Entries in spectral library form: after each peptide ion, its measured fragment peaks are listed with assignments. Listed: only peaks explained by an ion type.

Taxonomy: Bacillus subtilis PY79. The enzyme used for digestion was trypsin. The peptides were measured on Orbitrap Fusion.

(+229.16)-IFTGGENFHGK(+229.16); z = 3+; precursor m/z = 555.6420
102.0553; I=9.8 immonium E | 110.0716; I=49.2 immonium H
120.0811; I=34.6 immonium F | 230.1709; I=96.6 cleaved tag
315.2604; I=12.7 a1 | 343.2555; I=18.3 b1
376.2769; I=68.2 y1 | 433.2986; I=100.0 y2
490.3230; I=11.2 b2 | 570.3576; I=82.9 y3
591.3726; I=12.2 b3 | 648.3941; I=13.4 b4
705.4156; I=27.2 b5 | 717.4269; I=7.8 y4
806.4638; I=16.0 a6 | 834.4586; I=43.4 b6
920.5054; I=12.8 a7 | 948.5010; I=63.6 b7
1067.5732; I=15.8 a8 | 1095.5676; I=16.2 b8
1664.9198; I=10.8 prec
Match confidence: near certain, 99%

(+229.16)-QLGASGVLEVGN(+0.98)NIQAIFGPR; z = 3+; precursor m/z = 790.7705
120.0808; I=11.3 immonium F | 175.1194; I=6.2 y1
215.1398; I=3.1 internal LE-CO | 230.0778; I=4.8 internal N(+0.98)N
230.1708; I=41.1 cleaved tag | 243.1346; I=7.5 internal LE
255.1459; I=4.9 y2-NH3 | 272.1727; I=3.0 y2
287.0995; I=6.2 internal GN(+0.98)N | 312.1676; I=4.2 y3-NH3
313.1886; I=3.7 internal IQA | 329.1943; I=9.8 y3
358.2299; I=11.4 b1 | 459.2366; I=4.8 y4-NH3
471.3147; I=11.6 b2 | 476.2635; I=10.4 y4
528.3362; I=14.7 b3 | 571.3781; I=3.0 a4
589.3491; I=6.5 y5 | 599.3737; I=16.7 b4
660.3857; I=16.6 y6 | 668.3942; I=13.3 b5-H2O
686.4059; I=16.5 b5 | 715.4315; I=4.0 a6
725.4174; I=20.1 b6-H2O | 743.4279; I=100.0 b6
788.4440; I=26.0 y7 | 814.5009; I=23.5 a7
842.4962; I=86.6 b7 | 901.5278; I=16.2 y8
955.5805; I=20.7 b8 | 998.5471; I=3.6 y9-NH3
1015.5709; I=32.8 y9 | 1084.6208; I=31.2 b9
1113.5734; I=4.1 y10-NH3 | 1130.5981; I=18.9 y10
1170.5974; I=5.2 y11-NH3 | 1187.6199; I=62.2 y11
1286.6876; I=14.3 y12 | 1415.7358; I=3.6 y13
Match confidence: near certain, 98%